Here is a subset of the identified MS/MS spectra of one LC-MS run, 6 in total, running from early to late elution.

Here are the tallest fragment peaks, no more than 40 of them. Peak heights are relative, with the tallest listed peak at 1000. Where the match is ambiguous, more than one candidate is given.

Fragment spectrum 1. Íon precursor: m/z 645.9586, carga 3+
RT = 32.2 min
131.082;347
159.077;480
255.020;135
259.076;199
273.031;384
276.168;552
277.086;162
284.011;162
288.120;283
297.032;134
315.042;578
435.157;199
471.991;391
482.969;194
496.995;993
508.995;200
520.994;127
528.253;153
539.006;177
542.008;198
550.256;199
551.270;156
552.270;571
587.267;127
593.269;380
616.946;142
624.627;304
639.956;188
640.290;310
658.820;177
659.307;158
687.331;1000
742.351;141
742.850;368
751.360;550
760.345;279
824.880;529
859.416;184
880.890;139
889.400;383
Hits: {"SAEM[Oxidation]QGSELQVTMHDTR": "99%"}
Calculated monoisotopic mass: 1934.8462 Da
Error: +4.0 ppm
Taxon: Homo sapiens
Interpreted peaks: y2 +TR (276.168), y4 +HD (528.253), y6 +TM (760.345), y7 +V (859.416), y11 2+ (658.820), y12 2+ +G (687.331), y13 2+ +Q (751.360), y14 2+ +M[Oxidation] (824.880), y14 3+ (550.256), y15 2+ +E (889.400), y15 3+ (593.269), y16 3+ +A (616.946), b2 +SA (159.077), b3 +E (288.120), b4 +M[Oxidation] (435.157), y13-H2O 2+ (742.351), y13-NH3 2+ (742.850), y15-NH3 2+ (880.890), a2 (131.082), p-CH4SO 3+ (624.627), p-H2O 3+ (639.956), p-NH3 3+ (640.290), EM[Oxidation]-H2O internal (259.076), EM[Oxidation] internal (277.086)

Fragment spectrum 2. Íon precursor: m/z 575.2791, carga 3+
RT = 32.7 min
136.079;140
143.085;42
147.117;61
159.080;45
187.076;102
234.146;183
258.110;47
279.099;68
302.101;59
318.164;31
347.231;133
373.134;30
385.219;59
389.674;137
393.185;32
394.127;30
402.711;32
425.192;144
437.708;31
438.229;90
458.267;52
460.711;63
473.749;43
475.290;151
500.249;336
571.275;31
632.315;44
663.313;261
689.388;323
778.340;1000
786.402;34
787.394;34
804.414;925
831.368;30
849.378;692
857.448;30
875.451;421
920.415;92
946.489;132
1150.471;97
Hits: {"RVEDYDAADDVQLSK": "99%"}
Calculated monoisotopic mass: 1722.8061 Da
Error: +5.5 ppm
Taxon: Homo sapiens
Interpreted peaks: y2 +SK (234.146), y3 +L (347.231), y4 +Q (475.290), y6 +DV (689.388), y7 +D (804.414), y7 2+ (402.711), y8 +A (875.451), y8 2+ (438.229), y9 +A (946.489), y9 2+ (473.749), b3 +RVE (385.219), b4 +D (500.249), b5 +Y (663.313), b6 +D (778.340), b6 2+ (389.674), b7 +A (849.378), b7 2+ (425.192), b8 +A (920.415), b8 2+ (460.711), b10 +DD (1150.471), y4-NH3 (458.267), y7-H2O (786.402), y7-NH3 (787.394), y8-H2O (857.448), b7-H2O (831.368), DAA internal (258.110), DY internal (279.099), ADD internal (302.101), DYD internal (394.127)

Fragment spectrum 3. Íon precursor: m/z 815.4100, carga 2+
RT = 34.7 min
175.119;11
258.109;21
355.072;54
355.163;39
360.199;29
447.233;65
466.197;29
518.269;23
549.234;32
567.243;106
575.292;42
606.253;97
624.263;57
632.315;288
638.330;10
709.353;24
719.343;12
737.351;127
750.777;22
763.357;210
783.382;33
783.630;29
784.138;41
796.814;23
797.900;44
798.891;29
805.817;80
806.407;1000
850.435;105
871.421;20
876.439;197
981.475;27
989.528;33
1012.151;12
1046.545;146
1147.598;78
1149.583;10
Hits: {"QPEQTGLLMGGASGGAR": "99%"}
Calculated monoisotopic mass: 1628.7941 Da
Error: +7.0 ppm
Taxon: Homo sapiens
Interpreted peaks: y1 +R (175.119), y4 +GGA (360.199), y5 +S (447.233), y6 +A (518.269), y7 +G (575.292), y8 +G (632.315), y9 +M (763.357), y10 +L (876.439), y11 +L (989.528), y12 +G (1046.545), y13 +T (1147.598), y14 2+ +Q (638.330), b3 +QPE (355.163), b4-NH3 (466.197), b5-NH3 (567.243), b6-NH3 (624.263), b7-NH3 (737.351), b8-NH3 (850.435), b9-NH3 (981.475), p-H2O 2+ (806.407), EQ internal (258.109)

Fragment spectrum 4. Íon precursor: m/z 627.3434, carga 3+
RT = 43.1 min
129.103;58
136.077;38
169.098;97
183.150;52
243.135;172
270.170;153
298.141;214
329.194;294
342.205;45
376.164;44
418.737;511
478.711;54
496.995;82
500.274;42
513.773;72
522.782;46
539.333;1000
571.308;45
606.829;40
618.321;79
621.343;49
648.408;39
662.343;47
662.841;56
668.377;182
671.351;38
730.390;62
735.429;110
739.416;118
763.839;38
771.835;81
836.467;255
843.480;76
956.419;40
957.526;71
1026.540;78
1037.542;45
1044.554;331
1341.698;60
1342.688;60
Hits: {"KLSWSQLGGSPAEPIPGR": "90%"}
Calculated monoisotopic mass: 1878.9952 Da
Error: +7.0 ppm
Taxon: Homo sapiens
Interpreted peaks: y3 +PGR (329.194), y5 +PI (539.333), y5 2+ (270.170), y6 +E (668.377), y7 +A (739.416), y8 +P (836.467), y8 2+ (418.737), y11 +GGS (1037.542), b6 (730.390), b7 +L (843.480), b9 +GG (957.526), b10 +S (1044.554), b10 2+ (522.782), b11 2+ +P (571.308), b12 2+ +A (606.829), b13 +E (1341.698), b13 2+ (671.351), b10-H2O (1026.540), b10-H2O 2+ (513.773), b13-H2O 2+ (662.343), b13-NH3 2+ (662.841), p-H2O 3+ (621.343), PA internal (169.098), PAE internal (298.141)

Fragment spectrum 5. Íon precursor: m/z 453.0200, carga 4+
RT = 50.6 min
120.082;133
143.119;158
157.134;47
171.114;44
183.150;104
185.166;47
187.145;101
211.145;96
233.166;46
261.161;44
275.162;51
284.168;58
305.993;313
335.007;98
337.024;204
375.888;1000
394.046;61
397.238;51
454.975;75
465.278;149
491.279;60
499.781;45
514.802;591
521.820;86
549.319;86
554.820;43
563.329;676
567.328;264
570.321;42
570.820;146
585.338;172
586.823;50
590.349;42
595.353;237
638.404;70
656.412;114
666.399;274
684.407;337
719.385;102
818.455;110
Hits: {"EVRLSVPPLVEVMRGK": "90%"}
Calculated monoisotopic mass: 1808.0342 Da
Error: +9.2 ppm
Taxon: Homo sapiens
Interpreted peaks: y4 (491.279), y5 +V (590.349), y6 +E (719.385), y7 +V (818.455), y9 2+ +PL (514.802), y10 2+ +P (563.329), y10 3+ (375.888), b5 (585.338), b6 +V (684.407), y10-NH3 2+ (554.820), b5-H2O (567.328), b5-H2O 2+ (284.168), b6-H2O (666.399), a6 (656.412), PL-CO internal (183.150), PL internal (211.145)

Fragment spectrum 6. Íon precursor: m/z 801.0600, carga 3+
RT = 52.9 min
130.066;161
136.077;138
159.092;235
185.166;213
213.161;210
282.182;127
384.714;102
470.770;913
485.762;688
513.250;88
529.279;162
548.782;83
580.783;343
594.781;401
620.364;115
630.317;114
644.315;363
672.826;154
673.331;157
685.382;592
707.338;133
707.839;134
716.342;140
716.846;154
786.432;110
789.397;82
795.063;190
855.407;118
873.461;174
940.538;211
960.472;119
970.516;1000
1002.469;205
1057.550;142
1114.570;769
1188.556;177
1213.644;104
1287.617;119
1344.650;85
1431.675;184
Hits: {"YPTEHVQFWVGSPSTPAGWVR": "90%"}
Calculated monoisotopic mass: 2400.1651 Da
Error: -2.9 ppm
Taxon: Homo sapiens
Interpreted peaks: y6 (685.382), y7 +T (786.432), y8 +S (873.461), y9 +P (970.516), y9 2+ (485.762), y10 +S (1057.550), y10 2+ (529.279), y11 +G (1114.570), y12 +V (1213.644), b7 (855.407), b8 +F (1002.469), b9 +W (1188.556), b9 2+ (594.781), b10 +V (1287.617), b10 2+ (644.315), b11 +G (1344.650), b11 2+ (672.826), b12 +S (1431.675), b12 2+ (716.342), y7-H2O 2+ (384.714), y11-H2O 2+ (548.782), b12-H2O 2+ (707.338), p-H2O 3+ (795.063), imm Y (136.077), imm W (159.092), b11 2+ isotope (673.331), b12-H2O 2+ isotope (707.839), b12 2+ isotope (716.846)

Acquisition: Taxonomy: Homo sapiens. The experiment used HCD for fragmentation.